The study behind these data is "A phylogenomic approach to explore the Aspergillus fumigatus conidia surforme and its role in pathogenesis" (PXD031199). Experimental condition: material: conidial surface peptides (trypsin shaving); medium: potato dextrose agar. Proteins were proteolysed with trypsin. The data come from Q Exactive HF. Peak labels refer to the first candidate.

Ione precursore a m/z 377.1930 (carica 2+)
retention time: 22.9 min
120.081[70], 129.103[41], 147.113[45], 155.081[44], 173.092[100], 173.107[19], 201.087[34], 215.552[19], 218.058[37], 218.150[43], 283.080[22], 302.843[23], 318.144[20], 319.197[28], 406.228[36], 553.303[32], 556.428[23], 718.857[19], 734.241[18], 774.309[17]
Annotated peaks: {"y1+ +K": 147.113, "y2+ +A": 218.150, "y3+ +T": 319.197, "y4+ +S": 406.228, "y5+ +F": 553.303, "b2+ +AE": 201.087, "y1-H2O+": 129.103, "a2+": 173.092, "imm(F)": 120.081}
Sequence: AEFSTAK (99%)
Elemental formula: C33H52N8O12 | Calculated monoisotopic mass: 752.3705 Da | Mass error: +1.3 ppm | Share of listed intensity explained: 62% | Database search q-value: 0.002 | Stretches of unproven order: A1-E2